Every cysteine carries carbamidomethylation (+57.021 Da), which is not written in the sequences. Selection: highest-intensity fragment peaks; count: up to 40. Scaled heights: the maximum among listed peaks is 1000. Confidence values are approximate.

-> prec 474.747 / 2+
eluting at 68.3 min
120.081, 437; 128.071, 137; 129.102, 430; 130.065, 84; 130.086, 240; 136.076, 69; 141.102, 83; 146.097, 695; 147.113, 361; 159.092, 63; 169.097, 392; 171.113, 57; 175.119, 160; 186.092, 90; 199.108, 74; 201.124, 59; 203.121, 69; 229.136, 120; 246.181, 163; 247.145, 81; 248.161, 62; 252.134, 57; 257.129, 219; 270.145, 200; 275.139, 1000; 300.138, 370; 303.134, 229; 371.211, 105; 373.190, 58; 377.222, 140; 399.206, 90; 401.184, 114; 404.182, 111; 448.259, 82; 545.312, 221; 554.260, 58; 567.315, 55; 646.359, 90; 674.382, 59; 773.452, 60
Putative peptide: [Delta:H(2)C(2)]-EFTPAMVK
Confidence: 85%
Close rivals: something else [15%]
Calculated monoisotopic mass: 947.4786 Da
Intensity explained: 71%
Bonds covered: 6 of 7
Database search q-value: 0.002
Protein: Pyruvate ferredoxin/flavodoxin oxidoreductase family protein (TDE_0665, Q73PY0)
Location: 378-385
Measured neutral mass: 947.479 Da
Ions assigned:
120.081, 437 Imm-F; 128.071, 137 a1; 129.102, 430 y1-18; 130.065, 84 ?; 130.086, 240 y1-17; 136.076, 69 ?; 141.102, 83 int PA-28; 146.097, 695 ?; 147.113, 361 y1; 159.092, 63 ?; 169.097, 392 int PA; 171.113, 57 int TP-28; 175.119, 160 ?; 186.092, 90 ?; 199.108, 74 int TP; 201.124, 59 ?; 203.121, 69 ?; 229.136, 120 ?; 246.181, 163 y2; 247.145, 81 ?; 248.161, 62 ?; 252.134, 57 int TPA-18; 257.129, 219 ?; 270.145, 200 int TPA; 275.139, 1000 a2; 300.138, 370 int PAM; 303.134, 229 b2; 371.211, 105 ?; 373.190, 58 ?; 377.222, 140 y3; 399.206, 90 int PAMV; 401.184, 114 int TPAM; 404.182, 111 b3; 448.259, 82 y4; 545.312, 221 y5; 554.260, 58 b5-18; 567.315, 55 ?; 646.359, 90 y6; 674.382, 59 ?; 773.452, 60 ?

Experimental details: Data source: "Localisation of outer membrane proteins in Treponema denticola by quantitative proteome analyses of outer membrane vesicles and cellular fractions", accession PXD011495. The sample under study is from Treponema denticola ATCC 35405. Conditions of this sample: strain: ATCC 35405. Digestion of the proteins employed trypsin. The spectra come from Q Exactive, and fragmentation was by HCD.